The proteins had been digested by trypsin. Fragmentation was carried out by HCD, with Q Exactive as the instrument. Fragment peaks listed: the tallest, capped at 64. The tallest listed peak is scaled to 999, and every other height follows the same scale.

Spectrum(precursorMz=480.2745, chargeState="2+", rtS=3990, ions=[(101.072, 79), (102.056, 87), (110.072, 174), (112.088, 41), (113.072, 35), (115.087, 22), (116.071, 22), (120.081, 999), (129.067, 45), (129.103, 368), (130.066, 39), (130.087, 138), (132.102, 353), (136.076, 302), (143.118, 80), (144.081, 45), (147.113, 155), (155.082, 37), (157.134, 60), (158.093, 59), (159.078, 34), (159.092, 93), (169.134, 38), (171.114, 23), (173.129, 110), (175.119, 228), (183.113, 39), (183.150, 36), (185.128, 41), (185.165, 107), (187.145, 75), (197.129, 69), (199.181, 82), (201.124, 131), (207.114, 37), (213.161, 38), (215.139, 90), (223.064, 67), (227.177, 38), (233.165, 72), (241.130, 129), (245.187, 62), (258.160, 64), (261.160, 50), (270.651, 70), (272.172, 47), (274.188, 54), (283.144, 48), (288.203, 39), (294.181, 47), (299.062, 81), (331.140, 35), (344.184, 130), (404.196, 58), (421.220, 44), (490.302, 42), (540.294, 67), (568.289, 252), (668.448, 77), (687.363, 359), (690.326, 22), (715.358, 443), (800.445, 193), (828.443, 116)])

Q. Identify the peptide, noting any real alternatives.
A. TRYFFLL
Confidence: 0.99

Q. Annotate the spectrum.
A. 132.102 (y1), 245.187 (y2), 258.160 (b2), 421.220 (b3), 568.289 (b4), 715.358 (b5), 828.443 (b6), 227.177 (y2-H2O), 241.130 (b2-NH3), 404.196 (b3-NH3), 540.294 (a4), 687.363 (a5), 800.445 (a6), 112.088 (R-NH3 immonium), 120.081 (F immonium), 136.076 (Y immonium)

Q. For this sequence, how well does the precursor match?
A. m/z (calc) = 480.2711; error = +7.1 ppm.